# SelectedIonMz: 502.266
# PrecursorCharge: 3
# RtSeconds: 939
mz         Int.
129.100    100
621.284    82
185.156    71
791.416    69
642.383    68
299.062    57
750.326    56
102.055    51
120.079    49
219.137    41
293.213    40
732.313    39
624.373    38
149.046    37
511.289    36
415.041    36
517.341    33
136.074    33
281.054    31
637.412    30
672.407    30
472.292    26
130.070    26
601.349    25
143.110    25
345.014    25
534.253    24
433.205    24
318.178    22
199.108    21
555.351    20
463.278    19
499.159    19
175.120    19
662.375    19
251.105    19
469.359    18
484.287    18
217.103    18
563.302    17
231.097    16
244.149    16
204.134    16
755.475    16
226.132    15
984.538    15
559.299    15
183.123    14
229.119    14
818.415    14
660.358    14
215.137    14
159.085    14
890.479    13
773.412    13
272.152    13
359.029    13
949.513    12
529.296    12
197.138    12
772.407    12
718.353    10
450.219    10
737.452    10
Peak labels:
immonium E 102.055
y2 204.134
y4 2+ 217.103
y3 318.178
y4 433.205
y5 534.253
b5 555.351
y6 621.284
b6-H2O 624.373
b6 642.383
y7-H2O 732.313
b7-H2O 737.452
y7 750.326
First choice: KELIASIESTDNGK (0.99)
Modified residues: none
Molecular formula: C63H109N17O25
Share of listed intensity explained: 27%
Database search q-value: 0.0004
Measured neutral mass: 1503.776 Da

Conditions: Protease: trypsin.